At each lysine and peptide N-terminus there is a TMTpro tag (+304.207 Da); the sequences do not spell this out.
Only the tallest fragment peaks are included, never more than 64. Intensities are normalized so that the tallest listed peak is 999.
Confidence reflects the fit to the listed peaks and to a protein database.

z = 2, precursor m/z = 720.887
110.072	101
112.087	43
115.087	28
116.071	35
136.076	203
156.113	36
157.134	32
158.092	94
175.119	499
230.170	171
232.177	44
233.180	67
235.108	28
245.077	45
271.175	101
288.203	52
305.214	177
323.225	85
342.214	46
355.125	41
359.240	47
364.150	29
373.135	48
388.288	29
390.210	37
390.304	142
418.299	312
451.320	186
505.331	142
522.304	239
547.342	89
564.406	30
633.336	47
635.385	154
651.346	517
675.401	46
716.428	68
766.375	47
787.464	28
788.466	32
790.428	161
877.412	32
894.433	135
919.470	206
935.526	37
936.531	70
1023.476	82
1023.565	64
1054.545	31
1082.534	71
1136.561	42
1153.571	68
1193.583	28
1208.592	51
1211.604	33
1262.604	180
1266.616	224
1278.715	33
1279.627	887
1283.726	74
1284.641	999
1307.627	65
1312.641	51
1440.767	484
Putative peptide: LEQDEYALR (0.99)
Molecular formula: C57[13C]7H102N14[15N]2O21
Theoretical neutral mass: 1439.7581 Da
Intensity explained: 49%
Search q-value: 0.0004
Protein: Trifunctional enzyme subunit beta, mitochondrial (HADHB, P55084)
Measured neutral mass: 1439.759 Da
Stretches of unproven order: none
Assignments:
110.072	101 <?>
112.087	43 <immonium R-NH3>
115.087	28 <?>
116.071	35 <?>
136.076	203 <immonium Y>
156.113	36 <?>
157.134	32 <?>
158.092	94 <y(1)-NH3>
175.119	499 <y(1)>
230.170	171 <?>
232.177	44 <?>
233.180	67 <?>
235.108	28 <?>
245.077	45 <?>
271.175	101 <y(2)-NH3>
288.203	52 <y(2)>
305.214	177 <tag ion>
323.225	85 <?>
342.214	46 <y(3)-NH3>
355.125	41 <EQD-H2O internal>
359.240	47 <y(3)>
364.150	29 <EYA internal>
373.135	48 <EQD internal>
388.288	29 <?>
390.210	37 <?>
390.304	142 <a(1)>
418.299	312 <b(1)>
451.320	186 <?>
505.331	142 <?>
522.304	239 <y(4)>
547.342	89 <b(2)>
564.406	30 <?>
633.336	47 <y(5)-H2O>
635.385	154 <?>
651.346	517 <y(5)>
675.401	46 <b(3)>
716.428	68 <?>
766.375	47 <y(6)>
787.464	28 <?>
788.466	32 <?>
790.428	161 <b(4)>
877.412	32 <y(7)-NH3>
894.433	135 <y(7)>
919.470	206 <b(5)>
935.526	37 <?>
936.531	70 <?>
1023.476	82 <y(8)>
1023.565	64 <?>
1054.545	31 <a(6)>
1082.534	71 <b(6)>
1136.561	42 <?>
1153.571	68 <b(7)>
1193.583	28 <?>
1208.592	51 <?>
1211.604	33 <?>
1262.604	180 <?>
1266.616	224 <?>
1278.715	33 <?>
1279.627	887 <?>
1283.726	74 <?>
1284.641	999 <?>
1307.627	65 <?>
1312.641	51 <?>
1440.767	484 <precursor>

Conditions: The sample comes from Homo sapiens. Protease for the digest: trypsin. What were the spectra measured on? Q Exactive HF-X. Where isotope peaks gave a fragment's charge, it was converted to its singly charged m/z.